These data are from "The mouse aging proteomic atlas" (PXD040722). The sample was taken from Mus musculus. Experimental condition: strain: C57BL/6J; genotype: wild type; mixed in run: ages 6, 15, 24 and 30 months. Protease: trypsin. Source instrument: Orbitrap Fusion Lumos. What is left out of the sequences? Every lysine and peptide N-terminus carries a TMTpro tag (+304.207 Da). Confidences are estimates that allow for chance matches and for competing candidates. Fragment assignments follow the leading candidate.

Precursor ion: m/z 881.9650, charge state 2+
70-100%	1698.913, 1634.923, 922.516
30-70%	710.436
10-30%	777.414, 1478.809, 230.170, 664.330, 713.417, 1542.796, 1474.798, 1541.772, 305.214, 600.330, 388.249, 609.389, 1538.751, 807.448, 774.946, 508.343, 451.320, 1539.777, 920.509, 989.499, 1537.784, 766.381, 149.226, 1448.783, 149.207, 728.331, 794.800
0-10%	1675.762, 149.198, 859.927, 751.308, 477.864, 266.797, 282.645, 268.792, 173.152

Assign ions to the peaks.
451.320 (y1), 508.343 (y2), 609.389 (y3), 710.436 (y4), 922.516 (y6), 728.331 (b3), 807.448 (y5-H2O), 664.330 (b3-CH4SO), 777.414 (b4-CH4SO), 989.499 (b6-CH4SO), 305.214 (whole tag)

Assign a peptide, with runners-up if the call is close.
1) M(ox)EM(ox)LPDTTGK | firm

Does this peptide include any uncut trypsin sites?
No site was missed.

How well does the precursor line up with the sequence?
The computed m/z is 881.9642; the error is therefore +0.9 ppm.

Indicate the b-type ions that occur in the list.
b3.